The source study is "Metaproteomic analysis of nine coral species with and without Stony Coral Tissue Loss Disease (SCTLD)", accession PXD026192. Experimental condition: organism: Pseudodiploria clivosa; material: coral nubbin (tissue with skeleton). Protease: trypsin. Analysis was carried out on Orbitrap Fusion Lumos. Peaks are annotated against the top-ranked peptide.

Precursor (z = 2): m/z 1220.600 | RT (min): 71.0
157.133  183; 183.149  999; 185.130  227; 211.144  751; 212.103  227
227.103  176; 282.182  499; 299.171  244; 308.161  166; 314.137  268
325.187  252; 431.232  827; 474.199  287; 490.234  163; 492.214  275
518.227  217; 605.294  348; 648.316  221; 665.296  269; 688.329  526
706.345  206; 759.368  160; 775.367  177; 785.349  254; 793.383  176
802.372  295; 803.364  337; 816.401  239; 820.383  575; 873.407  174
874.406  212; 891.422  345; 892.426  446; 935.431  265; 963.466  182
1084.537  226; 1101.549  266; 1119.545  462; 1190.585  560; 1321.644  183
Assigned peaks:
431.23  y4+
1321.64  y13+
185.13  b2+ +AI
299.17  b3+ +N
816.40  b8+
963.47  b9+ +F
1119.55  b11+ +GV
1190.59  b12+ +A
1101.55  b11-H2O+
157.13  a2+
282.18  int(PIA)
314.14  int(PES)
325.19  int(INP)
518.23  int(PESGF)
605.29  int(PGSSYL)
665.30  int(PESGFF)
Best hit: AINPESGFFGVAPGSSYLTNPIAM, 90%
Modifications: none | Matched intensity: 41% | Measured neutral mass: 2439.185 Da